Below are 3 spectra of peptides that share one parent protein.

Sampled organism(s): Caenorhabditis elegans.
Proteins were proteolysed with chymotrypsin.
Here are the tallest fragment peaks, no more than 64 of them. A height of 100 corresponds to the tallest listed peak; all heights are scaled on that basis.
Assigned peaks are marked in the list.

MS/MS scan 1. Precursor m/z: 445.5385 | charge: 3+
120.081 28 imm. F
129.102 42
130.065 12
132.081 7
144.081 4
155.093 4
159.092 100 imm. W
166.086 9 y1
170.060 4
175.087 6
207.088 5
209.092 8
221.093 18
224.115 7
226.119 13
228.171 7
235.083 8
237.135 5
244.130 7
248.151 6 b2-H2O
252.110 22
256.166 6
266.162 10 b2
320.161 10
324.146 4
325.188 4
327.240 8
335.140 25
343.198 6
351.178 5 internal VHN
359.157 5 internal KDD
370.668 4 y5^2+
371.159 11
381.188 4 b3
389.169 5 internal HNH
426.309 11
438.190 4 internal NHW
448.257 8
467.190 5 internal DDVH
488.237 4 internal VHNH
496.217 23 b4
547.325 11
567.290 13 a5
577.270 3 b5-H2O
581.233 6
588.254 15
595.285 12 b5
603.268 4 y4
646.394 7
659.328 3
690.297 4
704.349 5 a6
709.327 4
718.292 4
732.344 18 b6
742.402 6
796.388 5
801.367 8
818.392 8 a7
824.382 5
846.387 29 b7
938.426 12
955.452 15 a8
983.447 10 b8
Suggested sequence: HKDDVHNHWF
Match confidence: 0.99
Other candidates: n/a

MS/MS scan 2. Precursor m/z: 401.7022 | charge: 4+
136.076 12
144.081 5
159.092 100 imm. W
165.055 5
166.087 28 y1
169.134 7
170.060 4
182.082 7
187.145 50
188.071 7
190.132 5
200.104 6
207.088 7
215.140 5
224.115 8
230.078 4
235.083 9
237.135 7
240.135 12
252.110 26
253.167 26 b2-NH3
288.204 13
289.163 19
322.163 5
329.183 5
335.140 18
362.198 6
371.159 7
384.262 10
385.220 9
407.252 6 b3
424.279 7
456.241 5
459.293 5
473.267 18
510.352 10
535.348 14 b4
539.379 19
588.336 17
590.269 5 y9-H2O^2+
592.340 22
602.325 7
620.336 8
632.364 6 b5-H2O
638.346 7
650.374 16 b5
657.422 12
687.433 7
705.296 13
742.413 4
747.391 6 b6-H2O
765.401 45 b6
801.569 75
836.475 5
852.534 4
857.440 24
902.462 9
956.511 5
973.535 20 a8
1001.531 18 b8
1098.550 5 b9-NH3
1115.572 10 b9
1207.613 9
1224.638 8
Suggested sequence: IRHKDDVHNHWF
Match confidence: 0.99
Other candidates: n/a

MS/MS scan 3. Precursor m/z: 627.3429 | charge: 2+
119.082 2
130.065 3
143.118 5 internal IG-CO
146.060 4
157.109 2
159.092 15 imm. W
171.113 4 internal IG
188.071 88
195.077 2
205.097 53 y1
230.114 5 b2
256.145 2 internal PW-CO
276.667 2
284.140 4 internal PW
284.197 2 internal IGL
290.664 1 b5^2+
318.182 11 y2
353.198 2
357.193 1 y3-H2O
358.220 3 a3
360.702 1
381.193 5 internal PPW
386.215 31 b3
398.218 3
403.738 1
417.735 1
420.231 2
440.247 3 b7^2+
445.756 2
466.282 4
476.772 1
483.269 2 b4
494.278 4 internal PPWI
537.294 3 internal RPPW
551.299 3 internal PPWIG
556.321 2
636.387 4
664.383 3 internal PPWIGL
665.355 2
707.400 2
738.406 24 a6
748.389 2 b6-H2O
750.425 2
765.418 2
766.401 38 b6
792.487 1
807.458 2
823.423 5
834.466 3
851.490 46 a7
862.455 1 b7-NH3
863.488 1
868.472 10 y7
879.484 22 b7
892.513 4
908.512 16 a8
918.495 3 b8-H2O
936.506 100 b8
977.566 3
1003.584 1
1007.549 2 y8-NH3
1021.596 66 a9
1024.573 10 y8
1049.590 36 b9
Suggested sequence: TQRPPWIGLW
Match confidence: 0.99
Other candidates: n/a

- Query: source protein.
  Complex I-B14.7 (nduf-11, Q17512).

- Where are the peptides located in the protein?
  TQRPPWIGLW (14-23), IRHKDDVHNHWF (239-250), HKDDVHNHWF (241-250).

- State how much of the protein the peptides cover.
  The peptides cover 22 of the 327 residues, i.e. 7%.